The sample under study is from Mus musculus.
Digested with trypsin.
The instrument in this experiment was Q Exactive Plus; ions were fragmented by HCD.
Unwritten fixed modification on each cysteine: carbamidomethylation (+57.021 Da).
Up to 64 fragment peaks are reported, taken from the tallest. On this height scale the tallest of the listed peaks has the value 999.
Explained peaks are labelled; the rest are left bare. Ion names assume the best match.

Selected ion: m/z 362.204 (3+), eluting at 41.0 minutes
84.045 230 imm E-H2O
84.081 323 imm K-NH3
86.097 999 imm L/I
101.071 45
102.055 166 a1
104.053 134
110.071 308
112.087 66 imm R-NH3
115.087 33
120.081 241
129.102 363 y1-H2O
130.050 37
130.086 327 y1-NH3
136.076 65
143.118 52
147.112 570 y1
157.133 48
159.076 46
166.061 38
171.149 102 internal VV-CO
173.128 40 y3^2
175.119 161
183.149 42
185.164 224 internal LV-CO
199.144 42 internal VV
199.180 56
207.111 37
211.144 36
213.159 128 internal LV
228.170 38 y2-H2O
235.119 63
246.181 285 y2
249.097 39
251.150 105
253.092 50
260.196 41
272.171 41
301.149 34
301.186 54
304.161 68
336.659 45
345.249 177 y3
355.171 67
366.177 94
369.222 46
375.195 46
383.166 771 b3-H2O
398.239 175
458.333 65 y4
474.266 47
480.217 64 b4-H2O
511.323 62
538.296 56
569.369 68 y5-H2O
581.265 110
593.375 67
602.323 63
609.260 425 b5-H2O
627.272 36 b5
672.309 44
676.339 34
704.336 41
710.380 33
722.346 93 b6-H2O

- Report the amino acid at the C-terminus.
  The residue is lysine (K).

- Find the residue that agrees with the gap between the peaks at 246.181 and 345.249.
  The observed gap, 99.068, agrees with the residue mass of valine (V), 99.068.

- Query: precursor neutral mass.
  Using (m/z − 1.00728) × 3, the mass is 1083.590 Da.

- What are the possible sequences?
  EDRPELVVK
P(correct): 99%

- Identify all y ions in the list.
  y1, y2, y3 and y4.

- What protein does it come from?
  Protein SCAI (Scai, Q8C8N2), residues 169 to 177.

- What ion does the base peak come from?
  The peak at m/z 86.097 is assigned to imm L/I, which represents the immonium ion of leucine or isoleucine.